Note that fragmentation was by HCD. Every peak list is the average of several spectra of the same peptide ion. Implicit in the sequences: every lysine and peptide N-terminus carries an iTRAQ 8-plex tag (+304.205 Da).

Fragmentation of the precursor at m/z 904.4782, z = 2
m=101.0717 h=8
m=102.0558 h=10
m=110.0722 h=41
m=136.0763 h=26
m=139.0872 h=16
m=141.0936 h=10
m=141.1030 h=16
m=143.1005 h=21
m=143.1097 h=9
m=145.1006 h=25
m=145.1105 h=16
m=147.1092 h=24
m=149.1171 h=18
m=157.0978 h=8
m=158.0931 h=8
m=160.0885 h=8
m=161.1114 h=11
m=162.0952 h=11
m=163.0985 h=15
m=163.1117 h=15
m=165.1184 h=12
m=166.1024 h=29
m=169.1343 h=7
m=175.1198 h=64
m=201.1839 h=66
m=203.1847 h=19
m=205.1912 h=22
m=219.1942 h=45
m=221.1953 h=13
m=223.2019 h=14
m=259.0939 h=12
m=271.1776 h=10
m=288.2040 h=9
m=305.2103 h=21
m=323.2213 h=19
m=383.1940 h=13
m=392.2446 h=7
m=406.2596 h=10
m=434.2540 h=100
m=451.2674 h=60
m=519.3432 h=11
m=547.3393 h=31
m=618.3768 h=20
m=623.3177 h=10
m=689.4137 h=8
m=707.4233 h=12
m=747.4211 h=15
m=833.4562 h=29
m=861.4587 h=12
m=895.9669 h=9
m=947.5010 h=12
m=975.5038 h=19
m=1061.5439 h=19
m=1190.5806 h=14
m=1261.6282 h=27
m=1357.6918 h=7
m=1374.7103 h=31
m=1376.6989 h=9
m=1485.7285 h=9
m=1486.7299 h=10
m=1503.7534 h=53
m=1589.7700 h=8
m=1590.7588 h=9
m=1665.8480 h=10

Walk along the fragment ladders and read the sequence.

Charge 2+ and m/z 904.4782 put the neutral mass of the precursor at 1806.942 Da.

The y-ion series, read from the C-terminus, with a start of 19.018 (water plus a proton):
y1 175.1198: +156.1020 = R
y2 288.2040: +113.0842 = L/I
y3 451.2674: +163.0634 = Y
y5 623.3177: +172.0503 = a gap, perhaps D + G
y7 833.4562: +210.1385 = a gap, perhaps L/I + P
y8 947.5010: +114.0448 = N
y9 1061.5439: +114.0429 = N
y10 1190.5806: +129.0367 = E
y11 1261.6282: +71.0476 = A
y12 1374.7103: +113.0821 = L/I
Subtracting the last y ion from MH+: 433.24 = E with the terminal +304.21

b series, read from the N-terminus, starting from a proton (1.007):
b1 434.2540: +433.2467 = E with the terminal +304.21
b2 547.3393: +113.0853 = L/I
b3 618.3768: +71.0375 = A
b4 747.4211: +129.0443 = E
b5 861.4587: +114.0376 = N
b6 975.5038: +114.0451 = N
b ion 1357.6918: +382.1880 = a gap, left open
Delta (MH+ - H2O - last b): 432.25 = a gap, left open

So far the sequence reads ELAENN[210.1385 Da][172.0503 Da]YLR, with masses in place of the unread parts. L is written for L/I.

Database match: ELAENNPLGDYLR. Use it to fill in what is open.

Gap 210.1385 -> PL (210.137)
Gap 172.0503 -> GD (172.048)
Peptide mass: 1806.942 Da (calculated).

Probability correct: 0.99
Identified fragments:
175.1198  y1+
288.2040  y2+
451.2674  y3+
623.3177  y5+
833.4562  y7+
947.5010  y8+
1061.5439  y9+
1190.5806  y10+
1261.6282  y11+
1374.7103  y12+
434.2540  b1+
547.3393  b2+
618.3768  b3+
747.4211  b4+
861.4587  b5+
975.5038  b6+
1357.6918  b10+
158.0931  y1-NH3+
271.1776  y2-NH3+
1503.7534  b11-NH3+
406.2596  a1+
519.3432  a2+
895.9669  parent-NH3++
383.1940  PLGD internal
102.0558  E immonium
136.0763  Y immonium
305.2103  tag ion